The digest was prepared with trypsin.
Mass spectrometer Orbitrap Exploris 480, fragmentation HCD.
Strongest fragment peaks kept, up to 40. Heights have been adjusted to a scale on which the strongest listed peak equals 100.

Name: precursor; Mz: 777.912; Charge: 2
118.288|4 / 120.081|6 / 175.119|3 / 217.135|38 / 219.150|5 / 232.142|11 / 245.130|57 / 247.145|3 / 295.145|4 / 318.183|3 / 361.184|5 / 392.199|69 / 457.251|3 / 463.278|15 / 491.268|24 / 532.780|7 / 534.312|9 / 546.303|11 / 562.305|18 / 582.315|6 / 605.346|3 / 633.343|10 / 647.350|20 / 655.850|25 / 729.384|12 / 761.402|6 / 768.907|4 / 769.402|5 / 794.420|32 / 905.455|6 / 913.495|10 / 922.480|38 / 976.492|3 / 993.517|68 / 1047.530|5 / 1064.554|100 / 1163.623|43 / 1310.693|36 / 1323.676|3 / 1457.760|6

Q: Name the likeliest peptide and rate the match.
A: PFFVAAQFTGKEGR, 0.99

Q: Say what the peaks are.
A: {"120.081": "F immonium", "175.119": "y1", "217.135": "a2", "219.150": "FV-CO internal", "232.142": "y2", "245.130": "b2", "247.145": "FV internal", "295.145": "FF internal", "318.183": "FVA internal", "361.184": "y3", "392.199": "b3", "491.268": "b4", "532.780": "y10^2+", "534.312": "a5", "546.303": "y5", "562.305": "b5", "582.315": "y11^2+", "605.346": "a6", "633.343": "b6", "647.350": "y6", "655.850": "y12^2+", "729.384": "y13^2+", "761.402": "b7", "768.907": "precursor-H2O^2+", "769.402": "precursor-NH3^2+", "794.420": "y7", "905.455": "y8-NH3", "922.480": "y8", "976.492": "y9-NH3", "993.517": "y9", "1047.530": "y10-NH3", "1064.554": "y10", "1163.623": "y11", "1310.693": "y12", "1323.676": "b12", "1457.760": "y13"}

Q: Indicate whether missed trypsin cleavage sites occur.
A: Yes; the enzyme missed 1, after K11.

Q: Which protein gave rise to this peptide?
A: ATP synthase subunit beta (atpD, A0A4P6I4U9, Solidesulfovibrio carbinolicus), residues 414 to 427.

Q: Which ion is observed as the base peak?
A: Peak m/z 1064.554 -> y10: the last 10 residues (AAQFTGKEGR), charge 1+.